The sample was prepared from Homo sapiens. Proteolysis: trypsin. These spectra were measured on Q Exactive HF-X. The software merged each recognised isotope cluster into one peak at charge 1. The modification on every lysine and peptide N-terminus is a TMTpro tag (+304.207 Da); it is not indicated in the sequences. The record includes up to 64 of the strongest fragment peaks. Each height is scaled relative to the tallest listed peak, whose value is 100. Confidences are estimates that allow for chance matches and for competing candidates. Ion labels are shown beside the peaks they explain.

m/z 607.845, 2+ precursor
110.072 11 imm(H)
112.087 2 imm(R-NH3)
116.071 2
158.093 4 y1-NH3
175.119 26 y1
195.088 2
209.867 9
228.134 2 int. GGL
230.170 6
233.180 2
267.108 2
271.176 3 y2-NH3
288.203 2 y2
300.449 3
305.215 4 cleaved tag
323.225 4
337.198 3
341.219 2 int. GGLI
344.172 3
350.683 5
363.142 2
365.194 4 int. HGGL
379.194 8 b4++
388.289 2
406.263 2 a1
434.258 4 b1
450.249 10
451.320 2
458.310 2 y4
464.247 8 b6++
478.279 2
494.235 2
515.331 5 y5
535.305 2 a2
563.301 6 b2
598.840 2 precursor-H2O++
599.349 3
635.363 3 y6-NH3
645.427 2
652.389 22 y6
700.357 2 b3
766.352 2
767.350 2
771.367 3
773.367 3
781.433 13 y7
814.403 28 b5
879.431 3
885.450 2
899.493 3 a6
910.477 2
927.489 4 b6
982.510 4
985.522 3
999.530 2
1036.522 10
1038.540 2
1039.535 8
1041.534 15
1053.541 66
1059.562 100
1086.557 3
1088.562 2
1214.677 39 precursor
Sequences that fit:
* EEHGGLIR (confidence 99%)
Mods: only the fixed ones
Calculated mass: 1213.6740 Da
Share of listed intensity explained: 42%
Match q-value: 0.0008
Species: Homo sapiens